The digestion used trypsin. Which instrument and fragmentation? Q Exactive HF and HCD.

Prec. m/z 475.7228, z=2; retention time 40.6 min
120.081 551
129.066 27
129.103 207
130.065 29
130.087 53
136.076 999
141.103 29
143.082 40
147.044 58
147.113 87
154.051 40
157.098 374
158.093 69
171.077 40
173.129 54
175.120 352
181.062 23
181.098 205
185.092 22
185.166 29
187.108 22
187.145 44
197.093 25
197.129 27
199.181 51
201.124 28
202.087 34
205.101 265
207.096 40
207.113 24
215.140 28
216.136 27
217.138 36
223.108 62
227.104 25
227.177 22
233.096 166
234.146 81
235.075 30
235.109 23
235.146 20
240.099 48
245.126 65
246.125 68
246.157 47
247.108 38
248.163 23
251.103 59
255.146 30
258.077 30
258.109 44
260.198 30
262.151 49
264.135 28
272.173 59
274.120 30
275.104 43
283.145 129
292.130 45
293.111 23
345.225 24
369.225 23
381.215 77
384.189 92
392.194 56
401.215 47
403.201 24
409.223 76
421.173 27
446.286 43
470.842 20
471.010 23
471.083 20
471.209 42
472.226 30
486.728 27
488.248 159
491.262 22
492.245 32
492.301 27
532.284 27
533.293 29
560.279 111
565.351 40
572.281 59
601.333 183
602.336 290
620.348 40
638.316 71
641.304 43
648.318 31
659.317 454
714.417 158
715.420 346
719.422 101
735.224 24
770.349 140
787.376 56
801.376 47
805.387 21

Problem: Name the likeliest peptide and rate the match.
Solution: YQSYFSR
Probability: 99%
Could also be: -

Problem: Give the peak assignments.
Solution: [(120.081, "imm F"), (136.076, "imm Y"), (158.093, "y1-NH3"), (175.120, "y1"), (245.126, "y2-NH3"), (262.151, "y2"), (264.135, "a2"), (274.120, "b2-H2O"), (275.104, "b2-NH3"), (292.130, "b2"), (392.194, "y3-NH3"), (409.223, "y3"), (572.281, "y4"), (641.304, "y5-H2O"), (659.317, "y5"), (770.349, "y6-NH3"), (787.376, "y6")]

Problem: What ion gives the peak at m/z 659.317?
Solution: m/z 659.317 is identified as y5, representing the last 5 residues (SYFSR), charge 1+.